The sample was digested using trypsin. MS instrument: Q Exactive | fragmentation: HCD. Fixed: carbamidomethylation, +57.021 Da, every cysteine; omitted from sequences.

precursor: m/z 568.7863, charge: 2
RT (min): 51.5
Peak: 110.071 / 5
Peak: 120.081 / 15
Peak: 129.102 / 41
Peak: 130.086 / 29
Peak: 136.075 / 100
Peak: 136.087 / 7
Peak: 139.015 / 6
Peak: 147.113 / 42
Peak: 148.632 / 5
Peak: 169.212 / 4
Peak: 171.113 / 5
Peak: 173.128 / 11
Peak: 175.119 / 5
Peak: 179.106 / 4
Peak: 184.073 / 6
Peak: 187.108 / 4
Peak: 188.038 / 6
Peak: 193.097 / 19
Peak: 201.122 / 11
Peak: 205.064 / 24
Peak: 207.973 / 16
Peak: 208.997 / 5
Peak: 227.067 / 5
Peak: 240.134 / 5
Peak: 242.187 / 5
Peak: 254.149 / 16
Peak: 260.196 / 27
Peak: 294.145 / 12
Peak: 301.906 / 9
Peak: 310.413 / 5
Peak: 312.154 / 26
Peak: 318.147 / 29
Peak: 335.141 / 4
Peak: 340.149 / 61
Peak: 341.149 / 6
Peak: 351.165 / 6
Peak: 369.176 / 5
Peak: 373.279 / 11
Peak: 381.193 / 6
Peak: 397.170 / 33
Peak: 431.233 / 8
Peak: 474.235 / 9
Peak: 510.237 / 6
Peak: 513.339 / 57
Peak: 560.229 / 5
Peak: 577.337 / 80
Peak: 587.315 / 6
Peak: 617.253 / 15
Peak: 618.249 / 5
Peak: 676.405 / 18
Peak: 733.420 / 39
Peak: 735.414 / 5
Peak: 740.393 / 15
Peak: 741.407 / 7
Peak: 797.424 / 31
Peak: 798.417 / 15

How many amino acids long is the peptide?
10 residues.

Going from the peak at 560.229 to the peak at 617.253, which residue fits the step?
Observed 57.024, residue mass 57.021, matched to glycine (G).

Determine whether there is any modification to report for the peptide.
Yes, it is modified: cyclisation to pyroglutamate on the N-terminus and oxidation on M7.

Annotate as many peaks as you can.
y1+ +K 147.113, y2+ +L 260.196, y3+ +L 373.279, y5+ +GM[+15.9949] 577.337, y6+ +Y 740.393, y7+ +G 797.424, b2+ +[-17.0265]-QD 227.067, b3+ +L 340.149, b4+ +G 397.170, b5+ +Y 560.229, b6+ +G 617.253, y1-H2O+ 129.102, y1-NH3+ 130.086, y2-H2O+ 242.187, y5-CH4SO+ 513.339, y6-CH4SO+ 676.405, y7-CH4SO+ 733.420, a3+ 312.154, a4+ 369.176, int. LG 171.113, int. GM[+15.9949] 205.064, int. GM[+15.9949]L 318.147, int. GM[+15.9949]LL 431.233, Imm-Y 136.075

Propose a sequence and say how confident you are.
- [-17.0265]-QDLGYGM[+15.9949]LLK	confident, 99%

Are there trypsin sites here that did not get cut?
Count: 0.